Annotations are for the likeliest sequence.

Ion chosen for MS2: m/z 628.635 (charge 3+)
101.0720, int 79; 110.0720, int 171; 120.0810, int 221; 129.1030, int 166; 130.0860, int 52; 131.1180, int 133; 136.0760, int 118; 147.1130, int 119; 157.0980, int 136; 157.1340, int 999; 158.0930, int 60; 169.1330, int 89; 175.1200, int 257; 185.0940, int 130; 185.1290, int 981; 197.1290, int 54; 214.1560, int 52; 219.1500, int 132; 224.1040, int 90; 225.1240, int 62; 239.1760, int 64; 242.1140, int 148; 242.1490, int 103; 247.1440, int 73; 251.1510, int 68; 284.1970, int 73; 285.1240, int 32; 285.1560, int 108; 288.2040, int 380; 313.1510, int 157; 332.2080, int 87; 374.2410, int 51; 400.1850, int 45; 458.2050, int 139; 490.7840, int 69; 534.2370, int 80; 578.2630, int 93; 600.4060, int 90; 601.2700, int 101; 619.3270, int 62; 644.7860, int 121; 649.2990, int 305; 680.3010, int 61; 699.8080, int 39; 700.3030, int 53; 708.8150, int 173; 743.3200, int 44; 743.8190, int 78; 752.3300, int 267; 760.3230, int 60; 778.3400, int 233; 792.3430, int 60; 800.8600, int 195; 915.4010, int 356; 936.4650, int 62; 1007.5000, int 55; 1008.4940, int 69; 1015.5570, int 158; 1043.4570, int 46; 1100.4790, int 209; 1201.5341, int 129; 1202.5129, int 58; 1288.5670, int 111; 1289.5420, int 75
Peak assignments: none made
Rank 1: unknown
Neutral mass: 1882.883 Da

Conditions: The origin of the sample is Neurospora crassa. Sample conditions: strain: FGSC 2489; genotype: wild type; medium: Vogel's salts, pre-grown on 2% sucrose; treatment: D-xylose; dose: 2 mM; time: 2 minute. The digesting enzyme was trypsin. Instrument of acquisition: Q Exactive.